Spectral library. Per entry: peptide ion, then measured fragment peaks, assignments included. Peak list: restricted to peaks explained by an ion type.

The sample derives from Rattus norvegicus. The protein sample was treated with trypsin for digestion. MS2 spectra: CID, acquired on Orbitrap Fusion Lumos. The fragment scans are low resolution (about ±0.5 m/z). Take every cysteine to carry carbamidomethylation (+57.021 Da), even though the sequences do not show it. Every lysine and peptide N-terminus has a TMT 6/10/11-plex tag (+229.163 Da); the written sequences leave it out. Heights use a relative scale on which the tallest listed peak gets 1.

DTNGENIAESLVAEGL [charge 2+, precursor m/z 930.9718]
389.21 0.24 (y4); 488.24 0.11 (y5); 601.39 0.06 (y6);
746.37 0.08 (b5); 817.40 0.16 (y8); 888.43 0.31 (y9);
921.94 0.16 (prec-H2O^2); 973.48 0.54 (b7); 974.42 0.04 (b7 M+1);
1044.55 0.25 (b8); 1173.63 0.56 (b9); 1174.80 0.04 (b9 M+1);
1242.65 0.07 (b10-H2O); 1260.67 0.16 (b10); 1373.72 0.47 (b11);
1472.86 1.00 (b12); 1543.88 0.14 (b13)
Confidence: 99%

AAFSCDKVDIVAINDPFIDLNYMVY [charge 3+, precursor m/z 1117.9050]
669.44 0.06 (b8^2); 727.09 0.10 (b9^2); 783.62 0.23 (b10^2);
833.15 0.55 (b11^2); 868.75 0.38 (b12^2); 925.25 1.00 (b13^2);
1039.85 0.36 (b15^2); 1161.93 0.05 (b17^2); 1218.52 0.34 (b18^2);
1274.74 0.08 (y10); 1275.96 0.11 (b19^2); 1332.23 0.08 (b20^2);
1389.64 0.16 (y11); 1390.64 0.04 (y11 M+1); 1470.80 0.06 (b22^2);
1503.78 0.17 (y12); 1504.85 0.13 (y12 M+1); 1536.67 0.09 (b23^2);
1616.90 0.04 (y13); 1617.91 0.03 (y13 M+1); 1687.93 0.08 (y14);
1688.91 0.05 (y14 M+1)
Confidence: 99%